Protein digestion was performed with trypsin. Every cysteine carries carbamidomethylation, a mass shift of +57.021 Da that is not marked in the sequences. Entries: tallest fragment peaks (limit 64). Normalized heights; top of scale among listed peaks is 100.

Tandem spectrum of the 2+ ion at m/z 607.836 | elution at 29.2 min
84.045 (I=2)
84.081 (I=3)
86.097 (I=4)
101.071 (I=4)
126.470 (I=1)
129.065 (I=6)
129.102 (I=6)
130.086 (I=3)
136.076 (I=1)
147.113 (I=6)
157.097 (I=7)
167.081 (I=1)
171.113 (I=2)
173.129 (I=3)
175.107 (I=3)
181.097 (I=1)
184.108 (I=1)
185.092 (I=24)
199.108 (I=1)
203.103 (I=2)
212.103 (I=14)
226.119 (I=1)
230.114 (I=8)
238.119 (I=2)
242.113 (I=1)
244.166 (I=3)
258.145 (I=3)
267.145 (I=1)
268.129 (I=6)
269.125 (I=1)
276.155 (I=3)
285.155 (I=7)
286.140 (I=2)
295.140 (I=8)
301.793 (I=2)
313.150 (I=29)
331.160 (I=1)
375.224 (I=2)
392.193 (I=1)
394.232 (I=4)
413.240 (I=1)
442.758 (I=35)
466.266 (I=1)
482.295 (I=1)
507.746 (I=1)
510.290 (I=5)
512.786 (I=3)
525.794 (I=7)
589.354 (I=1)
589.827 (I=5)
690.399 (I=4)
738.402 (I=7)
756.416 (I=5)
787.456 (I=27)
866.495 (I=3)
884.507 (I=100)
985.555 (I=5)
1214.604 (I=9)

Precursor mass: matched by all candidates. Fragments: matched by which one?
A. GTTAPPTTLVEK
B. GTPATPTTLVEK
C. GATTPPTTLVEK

Chosen: C (GATTPPTTLVEK). In terms of matched b and y ions, the counts are 10 for A, 7 for B and 13 for C.

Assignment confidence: 0.99
Annotated peaks:
84.05 → imm(E-18)
84.08 → imm(K-17)
86.10 → imm(L/I)
101.07 → a2
129.07 → b2
129.10 → y1-18
130.09 → y1-17
147.11 → y1
171.11 → int TP-28
175.11 → int TT-28
181.10 → int TP-18
185.09 → int TT-18
199.11 → int TP
203.10 → int TT
212.10 → b3-18
230.11 → b3
258.15 → y2-18
276.16 → y2
313.15 → b4-18
331.16 → b4
375.22 → y3
394.23 → y7(2+)
413.24 → int PTTL
442.76 → y8(2+)
510.29 → int PPTTL
589.35 → y5
690.40 → y6
787.46 → y7
866.50 → y8-18
884.51 → y8
985.56 → y9